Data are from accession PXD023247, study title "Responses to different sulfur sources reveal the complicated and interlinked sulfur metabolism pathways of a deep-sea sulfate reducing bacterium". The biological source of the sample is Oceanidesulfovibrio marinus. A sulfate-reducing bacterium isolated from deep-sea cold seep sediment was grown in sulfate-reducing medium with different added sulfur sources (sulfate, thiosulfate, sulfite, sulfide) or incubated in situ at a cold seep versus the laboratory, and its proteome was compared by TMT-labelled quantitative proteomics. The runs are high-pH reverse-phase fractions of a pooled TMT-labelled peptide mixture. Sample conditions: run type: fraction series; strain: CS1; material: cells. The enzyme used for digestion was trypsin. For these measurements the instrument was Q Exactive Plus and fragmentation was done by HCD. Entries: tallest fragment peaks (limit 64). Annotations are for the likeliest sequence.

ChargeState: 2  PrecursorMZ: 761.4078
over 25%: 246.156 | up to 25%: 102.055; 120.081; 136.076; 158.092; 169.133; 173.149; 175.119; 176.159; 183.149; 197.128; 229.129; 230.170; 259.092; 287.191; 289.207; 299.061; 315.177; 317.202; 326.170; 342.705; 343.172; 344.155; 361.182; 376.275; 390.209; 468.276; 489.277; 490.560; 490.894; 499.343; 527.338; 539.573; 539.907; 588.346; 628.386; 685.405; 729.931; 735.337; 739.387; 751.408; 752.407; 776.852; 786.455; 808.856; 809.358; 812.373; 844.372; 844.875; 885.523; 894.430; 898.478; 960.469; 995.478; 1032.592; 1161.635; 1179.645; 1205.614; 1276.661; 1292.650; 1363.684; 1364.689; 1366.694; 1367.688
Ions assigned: 175.119 y1 +R; 246.156 y2 +A; 361.182 y3 +N(+0.98); 894.430 y8; 995.478 y9 +T; 1205.614 y11 +PI; 317.202 b1 +(+229.16)-S; 527.338 b3 +PI; 628.386 b4 +T; 685.405 b5 +G; 786.455 b6 +T; 885.523 b7 +V; 1032.592 b8 +F; 1161.635 b9 +E; 1276.661 b10 +N(+0.98); 158.092 y1-NH3; 229.129 y2-NH3; 343.172 y3-H2O; 344.155 y3-NH3; 289.207 a1; 499.343 a3; 752.407 p-H2O++; 102.055 imm(E); 120.081 imm(F); 230.170 cleaved tag
Best hit: (+229.16)-SPITGTVFEN(+0.98)AR, probability 0.99
Modifications: a TMT 6/10/11-plex tag on the N-terminus and deamidation on N10
Formula: C64[13C]4H109N16[15N]O22
Error: -1.8 ppm
Explained intensity: 73%
Taxon: Oceanidesulfovibrio marinus
Residues the ladder does not order: P2-I3